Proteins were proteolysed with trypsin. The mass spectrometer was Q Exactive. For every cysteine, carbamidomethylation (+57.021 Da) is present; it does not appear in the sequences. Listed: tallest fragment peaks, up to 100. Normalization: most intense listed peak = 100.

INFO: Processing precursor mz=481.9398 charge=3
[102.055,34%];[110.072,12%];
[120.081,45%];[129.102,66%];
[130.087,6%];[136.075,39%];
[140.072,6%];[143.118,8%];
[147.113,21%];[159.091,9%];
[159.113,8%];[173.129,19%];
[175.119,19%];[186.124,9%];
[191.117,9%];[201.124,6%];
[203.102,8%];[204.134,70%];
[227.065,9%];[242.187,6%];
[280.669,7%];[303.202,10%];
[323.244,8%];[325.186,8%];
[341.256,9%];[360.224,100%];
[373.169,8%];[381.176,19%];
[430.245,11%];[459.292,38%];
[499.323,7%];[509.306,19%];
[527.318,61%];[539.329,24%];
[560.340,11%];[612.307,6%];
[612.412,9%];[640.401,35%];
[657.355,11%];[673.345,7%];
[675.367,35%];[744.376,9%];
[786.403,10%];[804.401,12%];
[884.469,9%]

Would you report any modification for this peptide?
None to report.

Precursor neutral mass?
Applying (m/z − 1.00728) × 3 yields 1442.798 Da.

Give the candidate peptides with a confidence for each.
1. KLVEGIEDTVGVGK, 99%

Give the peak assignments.
E immonium 102.055, y1-H2O 129.102, y1-NH3 130.087, y1 147.113, int TV-CO 173.129, y2-H2O 186.124, int TV 201.124, y2 204.134, b2 242.187, y3 303.202, b3-H2O 323.244, b3 341.256, y4 360.224, int DTVG 373.169, y5 459.292, a5 499.323, b5-H2O 509.306, b5 527.318, y6 560.340, a6 612.412, b6 640.401, y7-H2O 657.355, y7 675.367, y8-H2O 786.403, b8 884.469

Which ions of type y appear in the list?
y1, y2, y3, y4, y5, y6 and y7.